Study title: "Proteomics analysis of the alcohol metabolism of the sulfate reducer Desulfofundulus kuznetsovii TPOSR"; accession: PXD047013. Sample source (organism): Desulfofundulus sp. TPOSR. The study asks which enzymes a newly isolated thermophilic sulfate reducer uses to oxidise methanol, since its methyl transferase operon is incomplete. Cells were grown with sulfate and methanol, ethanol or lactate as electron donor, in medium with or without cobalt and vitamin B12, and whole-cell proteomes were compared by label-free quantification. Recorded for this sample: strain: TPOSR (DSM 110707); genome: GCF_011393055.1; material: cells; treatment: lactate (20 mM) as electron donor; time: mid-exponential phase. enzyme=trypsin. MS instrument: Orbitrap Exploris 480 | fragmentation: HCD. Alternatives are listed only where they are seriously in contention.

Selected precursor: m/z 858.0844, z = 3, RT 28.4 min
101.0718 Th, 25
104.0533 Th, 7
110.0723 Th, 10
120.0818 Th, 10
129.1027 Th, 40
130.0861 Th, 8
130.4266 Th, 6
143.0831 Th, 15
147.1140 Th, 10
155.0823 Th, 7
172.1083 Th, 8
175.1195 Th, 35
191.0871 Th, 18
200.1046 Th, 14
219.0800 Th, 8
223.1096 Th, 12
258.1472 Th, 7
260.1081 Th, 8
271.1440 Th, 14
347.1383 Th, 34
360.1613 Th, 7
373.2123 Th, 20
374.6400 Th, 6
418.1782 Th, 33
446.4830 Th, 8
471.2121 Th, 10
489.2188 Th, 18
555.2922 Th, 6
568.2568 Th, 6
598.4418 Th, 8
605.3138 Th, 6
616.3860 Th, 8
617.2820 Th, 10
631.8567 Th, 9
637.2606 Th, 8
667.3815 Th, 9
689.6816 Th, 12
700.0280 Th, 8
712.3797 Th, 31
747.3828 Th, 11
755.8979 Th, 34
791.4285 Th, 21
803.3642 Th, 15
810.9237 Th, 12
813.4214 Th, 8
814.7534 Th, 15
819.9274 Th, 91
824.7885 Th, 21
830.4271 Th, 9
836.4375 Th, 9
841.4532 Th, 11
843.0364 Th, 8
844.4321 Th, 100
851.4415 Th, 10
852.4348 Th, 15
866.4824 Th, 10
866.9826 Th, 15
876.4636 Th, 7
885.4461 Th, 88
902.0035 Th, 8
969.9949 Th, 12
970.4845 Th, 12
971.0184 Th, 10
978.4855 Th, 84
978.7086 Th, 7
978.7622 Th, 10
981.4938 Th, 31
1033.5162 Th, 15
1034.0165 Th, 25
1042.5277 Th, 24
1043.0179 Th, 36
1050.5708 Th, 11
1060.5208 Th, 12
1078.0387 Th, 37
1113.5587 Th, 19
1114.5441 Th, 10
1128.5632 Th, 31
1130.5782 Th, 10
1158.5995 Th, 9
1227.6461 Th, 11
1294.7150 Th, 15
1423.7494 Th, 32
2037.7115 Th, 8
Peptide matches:
1. SMQAAQWMGASPVVFHPGTGGGKDR (confident, 99%)
Mods: none | Chemical formula: C111H170N34O33S2 | Share of listed intensity explained: 67% | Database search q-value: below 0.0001 | Neutral mass: 2571.231 Da
Peak annotations:
175.1195	y_1
747.3828	y_8
844.4321	y_9
981.4938	y_10
1128.5632	y_11
1227.6461	y_12
1423.7494	y_14
712.3797	y_14(2+)
755.8979	y_15(2+)
791.4285	y_16(2+)
819.9274	y_17(2+)
885.4461	y_18(2+)
978.4855	y_19(2+)
1042.5277	y_20(2+)
1078.0387	y_21(2+)
1113.5587	y_22(2+)
219.0800	b_2
347.1383	b_3
418.1782	b_4
489.2188	b_5
617.2820	b_6
803.3642	b_7
605.3138	y_12-H2O(2+)
810.9237	y_17-H2O(2+)
1033.5162	y_20-H2O(2+)
1034.0165	y_20-NH3(2+)
471.2121	b_5-H2O
191.0871	a_2
143.0831	internal-AA
155.0823	internal-PG
172.1083	internal-QA-CO
200.1046	internal-QA
260.1081	internal-MQ
271.1440	internal-QAA
101.0718	Q immonium
104.0533	M immonium
110.0723	H immonium
120.0818	F immonium